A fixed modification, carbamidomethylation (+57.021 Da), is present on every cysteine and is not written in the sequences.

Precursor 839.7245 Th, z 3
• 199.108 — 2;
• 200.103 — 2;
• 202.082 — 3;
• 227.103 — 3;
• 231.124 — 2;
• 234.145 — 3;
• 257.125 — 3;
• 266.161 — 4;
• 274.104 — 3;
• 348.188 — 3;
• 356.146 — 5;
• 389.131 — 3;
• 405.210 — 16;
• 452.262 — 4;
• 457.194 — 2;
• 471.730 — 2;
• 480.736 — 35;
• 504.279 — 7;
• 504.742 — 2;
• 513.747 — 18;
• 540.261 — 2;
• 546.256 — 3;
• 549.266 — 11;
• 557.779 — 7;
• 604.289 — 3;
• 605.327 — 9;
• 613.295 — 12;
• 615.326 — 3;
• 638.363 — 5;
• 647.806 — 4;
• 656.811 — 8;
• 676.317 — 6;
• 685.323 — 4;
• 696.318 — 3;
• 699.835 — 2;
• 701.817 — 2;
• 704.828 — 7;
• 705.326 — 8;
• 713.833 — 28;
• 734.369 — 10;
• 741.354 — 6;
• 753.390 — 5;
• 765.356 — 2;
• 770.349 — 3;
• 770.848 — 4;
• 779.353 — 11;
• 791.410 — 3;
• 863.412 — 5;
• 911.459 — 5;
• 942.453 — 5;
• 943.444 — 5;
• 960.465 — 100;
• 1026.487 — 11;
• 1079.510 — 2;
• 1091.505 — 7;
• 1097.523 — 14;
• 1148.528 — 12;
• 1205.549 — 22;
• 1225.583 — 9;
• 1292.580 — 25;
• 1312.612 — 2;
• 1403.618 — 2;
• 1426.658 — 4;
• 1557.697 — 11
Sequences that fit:
#1 KHSVSVDSADAQSGGMPEETVGNSK, probability 99%
Modifications: none; Formula: C101H165N31O42S; Intensity explained: 94%; Bonds covered: 19 of 24
Peak assignments:
  960.465 y9+
  480.736 y9++
  713.833 b15++
  1292.580 y13+
  1205.549 y12+
  513.747 b10++
  405.210 y4+
  1097.523 b11+
  1148.528 y11+
  613.295 b12++
  549.266 b11++
  1026.487 b10+
  779.353 b16++
  1557.697 b16+
  734.369 y7+
  1225.583 b12+
  605.327 y6+
  656.811 b13++
  705.326 b15-NH3++
  504.279 y5+
  1091.505 y10+
  704.828 b15-H2O++
  676.317 b14-H2O++
  753.390 b7+
  943.444 y9-NH3+
  863.412 y8+
  356.146 int PEE
  638.363 b6+
  911.459 b9+
  942.453 y9-H2O+
  647.806 b13-H2O++
  1426.658 b15+
  452.262 b4+
  266.161 b2+
  685.323 b14++
  770.848 b16-H2O++ iso1
  227.103 int PE
  546.256 y10++
  234.145 y2+
  348.188 y3+
  770.349 b16-H2O++
  604.289 b12-H2O++
  274.104 int DSA
  202.082 int NS
  389.131 int DSAD
  471.730 y9-H2O++
  457.194 int PEET
  1403.618 y14-NH3+
  504.742 b10-H2O++
  540.261 b11-H2O++
  1079.510 b11-H2O+
  1312.612 b13+
  701.817 y14-H2O++
  200.103 int AQ
  199.108 int PE-CO

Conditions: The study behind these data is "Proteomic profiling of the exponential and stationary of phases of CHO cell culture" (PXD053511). Source organism: Cricetulus griseus. Enzyme used for proteolysis: trypsin. MS/MS on Orbitrap Eclipse, fragmentation by HCD.